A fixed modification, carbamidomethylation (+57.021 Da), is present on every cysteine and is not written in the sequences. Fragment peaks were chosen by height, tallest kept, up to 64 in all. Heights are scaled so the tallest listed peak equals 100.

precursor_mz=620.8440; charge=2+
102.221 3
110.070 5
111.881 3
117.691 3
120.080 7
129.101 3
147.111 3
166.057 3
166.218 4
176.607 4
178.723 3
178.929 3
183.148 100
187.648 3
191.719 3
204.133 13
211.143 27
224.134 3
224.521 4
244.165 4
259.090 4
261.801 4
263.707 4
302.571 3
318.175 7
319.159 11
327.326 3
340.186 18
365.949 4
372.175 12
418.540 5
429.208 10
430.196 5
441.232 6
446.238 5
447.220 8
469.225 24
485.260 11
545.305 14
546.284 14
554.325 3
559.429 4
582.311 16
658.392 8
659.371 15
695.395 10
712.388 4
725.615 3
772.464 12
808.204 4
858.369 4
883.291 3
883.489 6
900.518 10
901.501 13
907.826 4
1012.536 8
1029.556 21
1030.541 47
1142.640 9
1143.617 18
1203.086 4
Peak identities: 147.111 y1 | 204.133 y2 | 319.159 y3 | 447.220 y4 | 546.284 y5 | 659.371 y6 | 772.464 y7 | 901.501 y8 | 1030.541 y9 | 1143.617 y10 | 211.143 b2 | 340.186 b3 | 469.225 b4 | 582.311 b5 | 695.395 b6 | 129.101 y1-18 | 429.208 y4-18 | 430.196 y4-17 | 883.489 y8-18 | 1012.536 y9-18 | 183.148 a2 | 441.232 a4 | 259.090 int EE | 372.175 int IEE | 485.260 int IEEI
First choice: PIEEIIVQN[Deamidated]GK
Posterior probability: 0.95
Alternatives: none
Mods: deamidation on N9
Elemental formula: C55H93N13O19
Matched intensity: 69%
Cleavages seen: 10 of 10
From protein: Rab GDP dissociation inhibitor beta (GDI2, P50395)
Taxon: Homo sapiens
Observed mass: 1239.673 Da

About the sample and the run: Taxonomy: Homo sapiens. The sample was digested using trypsin. Fragmentation was done with HCD.